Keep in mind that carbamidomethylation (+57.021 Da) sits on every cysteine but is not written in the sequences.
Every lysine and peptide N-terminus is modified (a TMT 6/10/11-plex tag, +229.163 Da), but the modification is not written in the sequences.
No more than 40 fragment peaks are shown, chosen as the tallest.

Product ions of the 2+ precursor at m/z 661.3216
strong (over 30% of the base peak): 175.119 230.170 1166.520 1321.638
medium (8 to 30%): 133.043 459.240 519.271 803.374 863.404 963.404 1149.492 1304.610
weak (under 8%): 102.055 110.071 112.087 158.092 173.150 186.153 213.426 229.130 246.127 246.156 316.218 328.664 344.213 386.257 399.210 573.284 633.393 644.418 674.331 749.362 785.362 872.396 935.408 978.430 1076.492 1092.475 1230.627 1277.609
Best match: NDNTECLAR (prob. 99%)
PTMs: only the fixed ones; Error: -0.6 ppm; Intensity explained: 69%; Taxon: Homo sapiens; Cleavage: one end was not made by the enzyme
Peak annotations:
175.119  y1
246.156  y2
519.271  y4
749.362  y6
863.404  y7
978.430  y8
344.213  b1
459.240  b2
573.284  b3
674.331  b4
803.374  b5
963.404  b6
1076.492  b7
158.092  y1-NH3
229.130  y2-NH3
785.362  b5-H2O
316.218  a1
935.408  a6
1321.638  precursor
102.055  Imm-E
112.087  Imm-R-NH3
133.043  Imm-C(cam)
230.170  tag ion

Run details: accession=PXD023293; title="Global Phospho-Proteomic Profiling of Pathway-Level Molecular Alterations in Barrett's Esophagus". The sample under study is from Homo sapiens. The peptides come from proteins digested with trypsin. The experiment used Q Exactive HF-X as its mass spectrometer. These are deconvoluted peaks, so an ion of higher charge, the precursor included, can appear at its 1+ m/z.